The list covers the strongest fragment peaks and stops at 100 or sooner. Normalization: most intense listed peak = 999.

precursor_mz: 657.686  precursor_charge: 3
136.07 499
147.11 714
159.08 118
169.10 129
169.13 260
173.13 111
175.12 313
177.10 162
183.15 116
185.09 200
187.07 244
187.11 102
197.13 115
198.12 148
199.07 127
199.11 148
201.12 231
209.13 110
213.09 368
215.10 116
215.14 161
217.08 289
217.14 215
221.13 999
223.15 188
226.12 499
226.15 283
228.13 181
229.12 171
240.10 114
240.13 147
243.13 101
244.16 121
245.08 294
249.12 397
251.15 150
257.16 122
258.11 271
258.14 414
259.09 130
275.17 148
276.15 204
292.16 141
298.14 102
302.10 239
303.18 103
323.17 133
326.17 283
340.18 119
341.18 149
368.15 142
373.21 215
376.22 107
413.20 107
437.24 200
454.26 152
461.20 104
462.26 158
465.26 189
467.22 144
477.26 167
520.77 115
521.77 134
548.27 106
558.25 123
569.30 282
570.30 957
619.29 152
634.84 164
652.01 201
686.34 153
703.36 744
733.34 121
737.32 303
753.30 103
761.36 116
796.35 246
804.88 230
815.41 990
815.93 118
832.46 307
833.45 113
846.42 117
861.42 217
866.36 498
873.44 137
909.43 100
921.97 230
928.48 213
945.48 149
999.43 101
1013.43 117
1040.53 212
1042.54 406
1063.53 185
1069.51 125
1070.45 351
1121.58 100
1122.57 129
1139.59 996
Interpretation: KPDLSYKPPLEPETTQK (0.99)
Calculated monoisotopic mass: 1970.0361 Da
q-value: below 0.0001
Source protein: Family with sequence similarity 83 member Hb (fam83hb, A0A671UF93)
Location: 854-870
Taxon: Sparus aurata
Neutral mass: 1970.036 Da
Order not shown by the fragments: S5-K7, L10-E11, P12-E13
Fragment matches: 136.07 (imm Y); 147.11 (y1); 209.13 (b2-NH3); 226.15 (b2); 257.16 (y2-H2O); 258.14 (y2-NH3); 275.17 (y2); 323.17 (b3-H2O); 326.17 (int(PDL)); 340.18 (int(PLE)); 341.18 (b3); 376.22 (y3); 413.20 (int(PDLS)); 437.24 (b4-NH3); 454.26 (b4); 465.26 (b8++); 477.26 (y4); 521.77 (y9++); 570.30 (y10++); 634.84 (b11++); 652.01 (precursor-NH3+++); 686.34 (b6-H2O); 703.36 (y6); 815.93 (y14++); 873.44 (y15++); 921.97 (y16++); 945.48 (y8); 1042.54 (y9); 1121.58 (y10-H2O); 1122.57 (y10-NH3); 1139.59 (y10)

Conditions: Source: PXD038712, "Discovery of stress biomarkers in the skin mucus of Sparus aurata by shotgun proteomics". The specimen is from Sparus aurata. Sample conditions: material: skin mucus; treatment: hypoxia. Protease used: trypsin. Instrument | Q Exactive.